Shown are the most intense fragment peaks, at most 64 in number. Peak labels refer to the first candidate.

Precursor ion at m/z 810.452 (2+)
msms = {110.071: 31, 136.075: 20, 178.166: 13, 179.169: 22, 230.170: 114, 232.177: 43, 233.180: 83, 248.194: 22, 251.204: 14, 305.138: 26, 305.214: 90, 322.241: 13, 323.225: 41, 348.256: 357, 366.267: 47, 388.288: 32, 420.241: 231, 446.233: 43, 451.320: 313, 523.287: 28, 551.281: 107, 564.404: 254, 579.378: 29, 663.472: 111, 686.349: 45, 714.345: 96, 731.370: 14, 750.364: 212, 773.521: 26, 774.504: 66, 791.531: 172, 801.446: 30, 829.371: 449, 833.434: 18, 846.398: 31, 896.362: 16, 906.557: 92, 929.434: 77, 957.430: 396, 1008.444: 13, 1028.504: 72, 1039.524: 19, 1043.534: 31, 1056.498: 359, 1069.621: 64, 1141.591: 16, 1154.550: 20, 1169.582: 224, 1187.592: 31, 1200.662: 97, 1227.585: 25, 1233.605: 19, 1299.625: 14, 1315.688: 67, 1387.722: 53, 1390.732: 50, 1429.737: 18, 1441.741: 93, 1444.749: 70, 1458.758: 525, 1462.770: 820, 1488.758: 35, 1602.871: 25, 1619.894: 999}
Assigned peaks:
y1 451.32
y2 564.40
y3 663.47
y4 791.53
y5 906.56
y6 1069.62
y7 1200.66
b1 420.24
b2 551.28
b3 714.35
b4 829.37
b5 957.43
b6 1056.50
b7 1169.58
y4-H2O 773.52
y4-NH3 774.50
a2 523.29
a3 686.35
a5 929.43
a6 1028.50
a7 1141.59
p-H2O^2 801.45
p 1619.89
immonium Y 136.08
cleaved tag 305.21
Best match: (+304.21)-DMYDQVLK(+304.21) (confident)
Mods: a TMTpro tag on the N-terminus and a TMTpro tag on K8 | Share of listed intensity explained: 58% | Backbone bonds with an ion: 7 of 7 | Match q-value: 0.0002 | Protein: Acetyl-CoA carboxylase 1 (Acaca, P11497) | Protein positions: 2054-2061 | Species: Rattus norvegicus | Precursor neutral mass: 1618.889 Da

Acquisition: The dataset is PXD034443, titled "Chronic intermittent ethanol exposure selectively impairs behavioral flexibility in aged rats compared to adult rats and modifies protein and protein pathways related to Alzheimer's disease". Sample organism: Rattus norvegicus. The peptides result from digestion with trypsin. Note that the instrument was Q Exactive HF.